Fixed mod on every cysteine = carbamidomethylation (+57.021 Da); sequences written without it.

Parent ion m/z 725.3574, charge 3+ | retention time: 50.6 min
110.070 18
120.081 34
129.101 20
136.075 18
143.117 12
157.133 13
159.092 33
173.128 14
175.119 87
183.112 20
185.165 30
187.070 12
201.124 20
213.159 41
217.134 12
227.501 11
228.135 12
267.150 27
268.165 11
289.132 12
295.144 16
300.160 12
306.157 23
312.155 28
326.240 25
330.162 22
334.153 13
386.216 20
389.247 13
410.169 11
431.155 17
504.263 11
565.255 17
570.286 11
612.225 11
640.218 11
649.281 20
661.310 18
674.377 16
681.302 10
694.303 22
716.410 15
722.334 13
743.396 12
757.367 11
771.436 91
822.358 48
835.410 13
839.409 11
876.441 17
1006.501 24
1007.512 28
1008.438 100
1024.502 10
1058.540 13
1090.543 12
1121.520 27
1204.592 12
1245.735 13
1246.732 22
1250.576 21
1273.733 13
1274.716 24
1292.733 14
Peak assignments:
- 175.119: y1 +R
- 389.247: y3 +LT
- 674.377: y6 +GID
- 771.436: y7 +P
- 386.216: y7²⁺
- 1058.540: y10 +DAT
- 757.367: b7
- 839.409: b8-NH3
Possible identities:
1. QMVGQVNVEMDATPGIDLTR: 90%
Calculated monoisotopic mass: 2173.0507 Da; Protein match: IF rod domain-containing protein (KRT13, A0A3Q1LJB2); Position in protein: 249-268; Precursor neutral mass: 2173.050 Da; Stretches of unproven order: Q1-N7, V8-M10, D11-T13, G15-D17, L18-T19

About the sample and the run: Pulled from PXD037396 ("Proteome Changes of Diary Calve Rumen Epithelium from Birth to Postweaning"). Sample: Bos taurus. Proteolysis: trypsin. Fragmentation: HCD; instrument: Q Exactive HF.